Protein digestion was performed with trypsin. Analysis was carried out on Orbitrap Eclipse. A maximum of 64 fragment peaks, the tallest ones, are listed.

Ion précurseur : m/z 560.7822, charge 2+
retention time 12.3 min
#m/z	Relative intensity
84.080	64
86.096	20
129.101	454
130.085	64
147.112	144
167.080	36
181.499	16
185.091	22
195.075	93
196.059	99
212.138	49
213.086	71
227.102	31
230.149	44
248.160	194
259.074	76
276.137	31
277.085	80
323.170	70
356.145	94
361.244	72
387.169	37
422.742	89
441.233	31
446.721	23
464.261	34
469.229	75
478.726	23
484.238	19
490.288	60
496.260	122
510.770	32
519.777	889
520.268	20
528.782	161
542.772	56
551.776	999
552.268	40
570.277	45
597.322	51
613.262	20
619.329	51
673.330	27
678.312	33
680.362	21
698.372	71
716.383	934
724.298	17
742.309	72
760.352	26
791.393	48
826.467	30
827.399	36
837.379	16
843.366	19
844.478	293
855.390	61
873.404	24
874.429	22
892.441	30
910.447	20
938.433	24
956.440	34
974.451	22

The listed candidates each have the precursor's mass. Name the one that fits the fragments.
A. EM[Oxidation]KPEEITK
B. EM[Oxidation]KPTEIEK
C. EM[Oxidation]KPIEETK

Option A, EM[Oxidation]KPEEITK. Matched b and y ion counts: 12 for A, 8 for B and 10 for C.

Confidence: confident
Annotation:
| m/z | ion |
|---|---|
| 84.080 | imm(K-NH3) |
| 86.096 | imm(L/I) |
| 129.101 | y1-H2O |
| 130.085 | y1-NH3 |
| 147.112 | y1 |
| 213.086 | b2-CH4SO |
| 227.102 | internal PE |
| 230.149 | y2-H2O |
| 248.160 | y2 |
| 259.074 | b2-H2O |
| 276.137 | internal M[Oxidation]K |
| 277.085 | b2 |
| 356.145 | internal PEE |
| 361.244 | y3 |
| 387.169 | b3-H2O |
| 422.742 | y7 2+ |
| 464.261 | y8-CH4SO 2+ |
| 469.229 | internal PEEI |
| 478.726 | b8-H2O 2+ |
| 484.238 | internal KPEE |
| 490.288 | y4 |
| 496.260 | y8 2+ |
| 528.782 | parent-CH4SO 2+ |
| 551.776 | parent-H2O 2+ |
| 552.268 | parent-NH3 2+ |
| 570.277 | internal PEEIT |
| 613.262 | b5-H2O |
| 619.329 | y5 |
| 698.372 | y6-H2O |
| 716.383 | y6 |
| 742.309 | b6-H2O |
| 826.467 | y7-H2O |
| 844.478 | y7 |
| 855.390 | b7-H2O |
| 873.404 | b7 |
| 910.447 | b8-CH4SO |
| 956.440 | b8-H2O |
| 974.451 | b8 |